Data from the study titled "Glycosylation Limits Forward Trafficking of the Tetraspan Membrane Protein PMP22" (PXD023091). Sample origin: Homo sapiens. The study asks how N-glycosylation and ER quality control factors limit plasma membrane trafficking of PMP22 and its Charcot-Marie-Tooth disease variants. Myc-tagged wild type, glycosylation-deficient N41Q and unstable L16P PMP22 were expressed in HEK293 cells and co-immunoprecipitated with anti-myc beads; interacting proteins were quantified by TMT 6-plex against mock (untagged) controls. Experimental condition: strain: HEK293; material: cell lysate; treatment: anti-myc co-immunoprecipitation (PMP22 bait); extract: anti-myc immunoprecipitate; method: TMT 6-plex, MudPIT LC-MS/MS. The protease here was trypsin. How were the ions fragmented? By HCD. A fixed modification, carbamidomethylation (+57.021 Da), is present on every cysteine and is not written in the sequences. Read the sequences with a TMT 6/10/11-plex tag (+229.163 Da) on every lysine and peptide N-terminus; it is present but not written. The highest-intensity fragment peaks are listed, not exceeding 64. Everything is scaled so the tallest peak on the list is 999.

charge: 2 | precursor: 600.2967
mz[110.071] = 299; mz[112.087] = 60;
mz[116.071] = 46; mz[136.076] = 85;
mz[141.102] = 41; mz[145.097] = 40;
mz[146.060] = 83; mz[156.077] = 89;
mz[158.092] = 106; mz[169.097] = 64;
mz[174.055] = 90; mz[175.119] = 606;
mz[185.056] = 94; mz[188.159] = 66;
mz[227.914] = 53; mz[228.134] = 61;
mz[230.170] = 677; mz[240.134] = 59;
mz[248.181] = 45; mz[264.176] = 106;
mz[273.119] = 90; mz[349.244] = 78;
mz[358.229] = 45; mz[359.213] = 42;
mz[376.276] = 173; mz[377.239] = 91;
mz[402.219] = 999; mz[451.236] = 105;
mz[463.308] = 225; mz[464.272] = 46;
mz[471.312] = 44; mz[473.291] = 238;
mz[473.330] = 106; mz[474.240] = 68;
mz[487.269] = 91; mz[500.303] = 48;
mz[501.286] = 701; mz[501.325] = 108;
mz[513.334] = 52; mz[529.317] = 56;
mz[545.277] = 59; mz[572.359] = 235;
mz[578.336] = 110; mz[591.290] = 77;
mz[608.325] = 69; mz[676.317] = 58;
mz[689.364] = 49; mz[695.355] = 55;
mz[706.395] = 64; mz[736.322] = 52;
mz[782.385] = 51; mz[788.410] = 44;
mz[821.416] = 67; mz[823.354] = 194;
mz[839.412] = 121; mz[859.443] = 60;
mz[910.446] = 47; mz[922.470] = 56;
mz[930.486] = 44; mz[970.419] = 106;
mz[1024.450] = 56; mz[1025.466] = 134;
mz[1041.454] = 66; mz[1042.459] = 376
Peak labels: imm. R-17 112.087, y1-17 158.092, y1 175.119, intact tag 230.170, y2-17 273.119, a1 349.244, b1 377.239, b2 464.272, parent-18^2+ 591.290, b4 608.325, b5 695.355, y8 736.322, b6 782.385, y9 823.354, b7 839.412, b8 910.446, b9 1025.466
Likeliest peptide: FSGSSSGADR (confidence 0.99)
Chemical formula: C46[13C]4H79N14[15N]O19
Calculated monoisotopic mass: 1198.5781 Da
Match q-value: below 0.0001
Protein: Immunoglobulin lambda variable 4-60 (IGLV4-60, A0A075B6I1)
Residues: 87-96
Organism: Homo sapiens
Order not fixed by the main ion series: G3-S4